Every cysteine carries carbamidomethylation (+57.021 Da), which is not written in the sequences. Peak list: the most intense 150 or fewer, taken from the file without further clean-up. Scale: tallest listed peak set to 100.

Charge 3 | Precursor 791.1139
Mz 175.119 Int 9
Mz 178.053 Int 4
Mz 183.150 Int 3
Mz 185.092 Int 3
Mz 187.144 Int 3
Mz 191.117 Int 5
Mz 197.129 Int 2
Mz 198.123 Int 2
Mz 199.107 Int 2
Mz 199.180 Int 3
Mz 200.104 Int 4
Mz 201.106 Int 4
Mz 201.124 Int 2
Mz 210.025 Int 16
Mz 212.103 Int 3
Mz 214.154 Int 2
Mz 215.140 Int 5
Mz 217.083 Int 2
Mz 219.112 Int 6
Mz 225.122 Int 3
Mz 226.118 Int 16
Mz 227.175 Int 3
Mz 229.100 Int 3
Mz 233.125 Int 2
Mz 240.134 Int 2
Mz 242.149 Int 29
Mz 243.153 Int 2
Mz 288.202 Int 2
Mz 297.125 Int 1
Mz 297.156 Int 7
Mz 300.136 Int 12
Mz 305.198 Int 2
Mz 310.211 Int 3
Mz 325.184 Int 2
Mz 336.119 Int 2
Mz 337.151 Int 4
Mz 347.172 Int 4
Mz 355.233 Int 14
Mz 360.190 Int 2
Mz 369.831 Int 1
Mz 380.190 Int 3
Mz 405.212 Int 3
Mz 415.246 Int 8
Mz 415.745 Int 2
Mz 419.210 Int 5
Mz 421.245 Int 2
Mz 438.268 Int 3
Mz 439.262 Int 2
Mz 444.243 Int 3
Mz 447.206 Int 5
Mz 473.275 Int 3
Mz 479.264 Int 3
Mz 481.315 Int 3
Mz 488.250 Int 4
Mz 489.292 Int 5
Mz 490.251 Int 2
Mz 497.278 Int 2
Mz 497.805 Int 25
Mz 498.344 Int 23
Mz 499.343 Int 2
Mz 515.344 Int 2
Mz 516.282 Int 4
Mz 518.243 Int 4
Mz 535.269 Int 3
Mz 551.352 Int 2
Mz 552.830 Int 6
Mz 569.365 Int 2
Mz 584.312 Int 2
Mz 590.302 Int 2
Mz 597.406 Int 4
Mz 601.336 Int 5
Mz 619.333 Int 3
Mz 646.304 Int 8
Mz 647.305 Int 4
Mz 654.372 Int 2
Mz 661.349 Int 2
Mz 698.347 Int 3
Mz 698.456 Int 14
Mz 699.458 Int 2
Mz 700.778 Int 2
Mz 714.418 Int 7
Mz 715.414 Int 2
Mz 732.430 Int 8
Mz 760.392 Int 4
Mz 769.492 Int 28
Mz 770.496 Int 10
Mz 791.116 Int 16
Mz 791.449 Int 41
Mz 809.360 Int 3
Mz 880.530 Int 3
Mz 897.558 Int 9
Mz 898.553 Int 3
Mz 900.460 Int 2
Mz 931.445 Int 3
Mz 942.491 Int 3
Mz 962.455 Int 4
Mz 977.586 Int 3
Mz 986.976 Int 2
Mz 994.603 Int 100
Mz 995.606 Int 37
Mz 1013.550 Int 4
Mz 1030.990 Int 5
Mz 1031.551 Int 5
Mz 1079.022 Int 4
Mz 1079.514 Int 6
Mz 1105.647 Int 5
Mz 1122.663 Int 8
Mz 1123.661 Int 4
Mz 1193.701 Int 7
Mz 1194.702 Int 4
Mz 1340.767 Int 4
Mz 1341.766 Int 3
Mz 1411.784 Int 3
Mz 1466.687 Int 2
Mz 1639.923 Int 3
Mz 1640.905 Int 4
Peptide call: IQLLTYPMAFAQPQATVPLLR (99%)
Cleavages seen: 15 of 20 | Measured neutral mass: 2370.320 Da | Stretches of unproven order: I1-Q2, L4-T5, P7-A9, P18-L19
Peak labels:
175.119,y1
187.144,int(LT-CO)
191.117,int(AF-CO)
197.129,int(VP)
198.123,int(QP-CO)
199.180,int(LL-CO)
200.104,int(AQ)
201.106,int(PM-CO)
201.124,int(TV)
214.154,a2
215.140,int(LT)
219.112,int(AF)
225.122,b2-NH3
226.118,int(QP)
227.175,int(LL)
229.100,int(PM)
242.149,b2
243.153,b2 isotope
288.202,y2
297.156,int(AQP)
300.136,int(PMA)
310.211,int(VPL)
347.172,int(FAQ)
355.233,b3
447.206,int(PMAF)
481.315,y4-NH3
489.292,y9-NH3 2+
497.805,y9 2+
498.344,y4
499.343,y4 isotope
518.243,int(PMAFA)
551.352,b5-H2O
552.830,y10-H2O 2+
569.365,b5
597.406,y5
646.304,int(PMAFAQ)
647.305,int(PMAFAQ) isotope
698.456,y6
699.458,y6 isotope
714.418,b6-H2O
732.430,b6
769.492,y7
770.496,y7 isotope
791.116,parent 3+
791.449,parent 3+ isotope
880.530,y8-NH3
897.558,y8
898.553,y8 isotope
977.586,y9-NH3
994.603,y9
995.606,y9 isotope
1013.550,b9-H2O
1031.551,b9
1105.647,y10-NH3
1122.663,y10
1123.661,y10 isotope
1193.701,y11
1194.702,y11 isotope
1340.767,y12
1341.766,y12 isotope

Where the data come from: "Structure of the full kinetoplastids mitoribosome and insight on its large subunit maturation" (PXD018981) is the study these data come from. The study's record names Leishmania tarentolae and Trypanosoma cruzi cruzi. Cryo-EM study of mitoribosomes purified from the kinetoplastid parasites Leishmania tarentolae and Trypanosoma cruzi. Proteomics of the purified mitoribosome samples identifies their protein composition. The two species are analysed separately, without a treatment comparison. Proteins were cut into peptides with trypsin. Source instrument: Q Exactive.